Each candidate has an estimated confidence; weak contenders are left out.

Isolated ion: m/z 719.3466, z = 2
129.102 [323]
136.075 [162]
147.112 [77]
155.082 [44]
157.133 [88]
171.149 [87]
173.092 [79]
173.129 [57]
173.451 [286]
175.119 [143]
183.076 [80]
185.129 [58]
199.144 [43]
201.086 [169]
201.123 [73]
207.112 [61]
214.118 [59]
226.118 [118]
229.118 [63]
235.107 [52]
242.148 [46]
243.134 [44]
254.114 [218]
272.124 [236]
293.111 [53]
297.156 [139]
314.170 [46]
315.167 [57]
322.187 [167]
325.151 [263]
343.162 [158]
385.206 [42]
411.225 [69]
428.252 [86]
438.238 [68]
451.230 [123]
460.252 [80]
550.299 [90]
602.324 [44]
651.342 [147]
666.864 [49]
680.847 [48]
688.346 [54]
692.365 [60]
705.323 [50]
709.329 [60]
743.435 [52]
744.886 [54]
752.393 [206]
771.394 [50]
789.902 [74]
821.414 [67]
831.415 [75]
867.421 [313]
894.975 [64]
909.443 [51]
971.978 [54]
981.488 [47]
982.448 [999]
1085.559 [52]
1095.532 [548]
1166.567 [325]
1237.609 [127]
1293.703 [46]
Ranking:
1) EAAALDDTTVEFR (almost certain, 99%)
Theoretical neutral mass: 1436.6783 Da
Precursor error: +0.2 ppm
Cleavages seen: 11 of 12
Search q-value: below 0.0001
Precursor neutral mass: 1436.679 Da
Ions assigned:
175.119: y1
322.187: y2
451.230: y3
550.299: y4
651.342: y5
752.393: y6
867.421: y7
982.448: y8
1095.532: y9
1166.567: y10
1237.609: y11
201.086: b2
272.124: b3
343.162: b4
183.076: b2-H2O
254.114: b3-H2O
325.151: b4-H2O
438.238: b5-H2O
173.092: a2
315.167: a4
157.133: int. AL-CO
173.129: int. TV-CO
185.129: int. AL
201.123: int. TV
214.118: int. AAA
229.118: int. LD

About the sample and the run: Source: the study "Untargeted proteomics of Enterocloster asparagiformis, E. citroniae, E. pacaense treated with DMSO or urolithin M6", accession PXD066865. Sample details: material: cell lysate; treatment: vehicle (DMSO); time: 4 h. The digestion used trypsin. Instrument | Orbitrap Fusion.